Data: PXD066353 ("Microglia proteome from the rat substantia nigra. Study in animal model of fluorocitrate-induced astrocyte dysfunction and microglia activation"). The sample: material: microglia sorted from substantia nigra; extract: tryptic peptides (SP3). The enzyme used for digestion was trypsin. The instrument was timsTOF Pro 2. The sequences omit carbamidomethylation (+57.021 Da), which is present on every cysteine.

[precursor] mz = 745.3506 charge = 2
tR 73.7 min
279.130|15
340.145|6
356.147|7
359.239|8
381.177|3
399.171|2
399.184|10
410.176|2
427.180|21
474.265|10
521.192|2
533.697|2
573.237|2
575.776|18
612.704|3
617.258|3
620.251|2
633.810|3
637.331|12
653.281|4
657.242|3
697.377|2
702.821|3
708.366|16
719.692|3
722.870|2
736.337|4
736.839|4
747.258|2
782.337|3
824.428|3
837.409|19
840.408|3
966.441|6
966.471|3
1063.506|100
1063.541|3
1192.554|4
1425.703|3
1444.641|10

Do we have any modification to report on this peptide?
Yes, report cyclisation to pyroglutamate on the N-terminus.

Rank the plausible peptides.
(-17.03)-QDLSPEEAYDLAR
P(correct): 99%

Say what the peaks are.
359.239 (y3), 474.265 (y4), 637.331 (y5), 708.366 (y6), 837.409 (y7), 966.441 (y8), 1063.506 (y9), 575.776 (y10++), 340.145 (b3), 427.180 (b4), 653.281 (b6), 399.184 (a4), 736.337 (precursor-H2O++), 736.839 (precursor-NH3++), 356.147 (int PEE)

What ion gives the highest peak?
The signal at m/z 1063.506 is annotated y9: the last 9 residues (PEEAYDLAR), charge 1+.